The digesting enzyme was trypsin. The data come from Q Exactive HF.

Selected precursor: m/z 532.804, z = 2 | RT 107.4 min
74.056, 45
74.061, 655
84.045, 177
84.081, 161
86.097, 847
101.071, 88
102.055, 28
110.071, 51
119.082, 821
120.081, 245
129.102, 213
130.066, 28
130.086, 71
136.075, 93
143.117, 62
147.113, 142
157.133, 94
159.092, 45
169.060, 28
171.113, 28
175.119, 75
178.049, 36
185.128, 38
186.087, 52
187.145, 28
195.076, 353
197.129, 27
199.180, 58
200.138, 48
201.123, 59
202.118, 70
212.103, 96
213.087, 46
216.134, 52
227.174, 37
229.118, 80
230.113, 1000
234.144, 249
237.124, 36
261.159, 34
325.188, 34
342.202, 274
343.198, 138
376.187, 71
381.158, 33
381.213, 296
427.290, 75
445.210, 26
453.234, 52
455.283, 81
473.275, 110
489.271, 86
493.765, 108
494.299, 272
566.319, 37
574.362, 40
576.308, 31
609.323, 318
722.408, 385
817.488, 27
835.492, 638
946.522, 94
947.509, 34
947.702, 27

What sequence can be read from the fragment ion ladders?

The neutral mass calculated from the precursor m/z 532.804 and charge 2+ is 1063.593 Da.

Start at 19.018 (water plus a proton) and follow the y series from the C-terminus:
y1 147.113: +128.095 = K
y2 234.144: +87.031 = S
y3 381.213: +147.069 = F
y4 494.299: +113.086 = L/I
y5 609.323: +115.024 = D
y6 722.408: +113.085 = L/I
y7 835.492: +113.084 = L/I
From: last y ion; to: whole peptide (MH+); difference: 229.11 = a gap, perhaps Q + T

b series, N-terminal residue first, counted from a proton (1.007):
b2 230.113: +229.106 = a gap, perhaps Q + T
b3 343.198: +113.085 = L/I

These singly charged ions give only part of the sequence: {229.106}LLDLFSK. L is written for L/I.

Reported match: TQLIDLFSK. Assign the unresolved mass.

229.106 = TQ (calculated 229.106)
Total: 1063.591 Da calculated, 1063.593 Da from the precursor.

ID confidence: very high
Labelled peaks:
a1	74.061
imm(Q-NH3)	84.045
imm(K-NH3)	84.081
imm(L/I)	86.097
imm(Q)	101.071
imm(F)	120.081
y1-H2O	129.102
y1-NH3	130.086
y1	147.113
int LI-CO	199.180
int ID-CO	201.123
a2	202.118
b2-H2O	212.103
b2-NH3	213.087
y2-H2O	216.134
int LI	227.174
int ID	229.118
b2	230.113
y2	234.144
int LF	261.159
b3-H2O	325.188
int LID	342.202
b3	343.198
int DLF	376.187
y3	381.213
int LIDL	455.283
y8-H2O 2+	473.275
int IDLF	489.271
y4	494.299
y5	609.323
y6	722.408
y7-H2O	817.488
y7	835.492
y8-NH3	946.522